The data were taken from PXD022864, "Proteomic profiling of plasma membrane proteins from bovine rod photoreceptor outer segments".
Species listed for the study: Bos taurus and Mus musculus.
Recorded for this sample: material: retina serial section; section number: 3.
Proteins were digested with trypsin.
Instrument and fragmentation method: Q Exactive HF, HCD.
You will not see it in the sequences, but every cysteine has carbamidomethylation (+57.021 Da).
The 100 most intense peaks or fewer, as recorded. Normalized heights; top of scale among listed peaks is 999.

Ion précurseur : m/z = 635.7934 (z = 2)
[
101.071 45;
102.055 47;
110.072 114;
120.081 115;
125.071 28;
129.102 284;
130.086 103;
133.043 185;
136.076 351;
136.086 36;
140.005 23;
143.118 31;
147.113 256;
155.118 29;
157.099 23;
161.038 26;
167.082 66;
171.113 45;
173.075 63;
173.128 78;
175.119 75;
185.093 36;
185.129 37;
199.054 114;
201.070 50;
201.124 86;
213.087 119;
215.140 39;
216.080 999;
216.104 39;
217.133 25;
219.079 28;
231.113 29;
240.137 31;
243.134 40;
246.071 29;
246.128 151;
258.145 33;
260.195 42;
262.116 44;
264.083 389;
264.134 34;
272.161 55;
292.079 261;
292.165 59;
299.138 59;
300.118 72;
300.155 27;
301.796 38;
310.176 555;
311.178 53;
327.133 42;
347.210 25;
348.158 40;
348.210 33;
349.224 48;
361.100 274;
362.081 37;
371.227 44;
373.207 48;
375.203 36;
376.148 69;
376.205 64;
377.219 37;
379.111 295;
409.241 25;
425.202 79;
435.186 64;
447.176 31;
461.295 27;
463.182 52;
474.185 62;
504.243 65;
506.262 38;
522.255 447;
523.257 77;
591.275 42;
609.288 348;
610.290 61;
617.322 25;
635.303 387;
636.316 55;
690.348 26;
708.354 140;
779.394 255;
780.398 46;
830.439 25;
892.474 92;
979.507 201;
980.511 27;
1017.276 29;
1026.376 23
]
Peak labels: 147.113 (y(1)), 310.176 (y(2)), 425.202 (y(3)), 522.255 (y(4)), 609.288 (y(5)), 708.354 (y(6)), 779.394 (y(7)), 892.474 (y(8)), 979.507 (y(9)), 292.079 (b(2)), 379.111 (b(3)), 129.102 (y(1)-H2O), 130.086 (y(1)-NH3), 292.165 (y(2)-H2O), 504.243 (y(4)-H2O), 591.275 (y(5)-H2O), 690.348 (y(6)-H2O), 361.100 (b(3)-H2O), 474.185 (b(4)-H2O), 133.043 (a(1)), 264.083 (a(2)), 143.118 (int(AV-CO)), 157.099 (int(SP-CO)), 167.082 (int(SP-H2O)), 171.113 (int(AV)), 173.128 (int(SL-CO)), 185.093 (int(SP)), 185.129 (int(LA)), 201.070 (int(MS-H2O)), 201.124 (int(SL)), 213.087 (int(PD)), 219.079 (int(MS)), 258.145 (int(AVS)), 272.161 (int(SLA)), 300.118 (int(SPD)), 371.227 (int(SLAV)), 376.148 (int(PDY)), 463.182 (int(SPDY)), 136.076 (imm(Y)), 311.178 (y(2) 13C), 523.257 (y(4) 13C), 610.290 (y(5) 13C), 780.398 (y(7) 13C), 980.511 (y(9) 13C)
Sequences that fit:
* CMSLAVSPDYK (0.99)
Mods: only the fixed ones
Mass error: -0.9 ppm
Intensity explained: 63%
Backbone bonds with an ion: 9 of 10
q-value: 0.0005
Species: Mus musculus
Order not fixed by the main ion series: C1-M2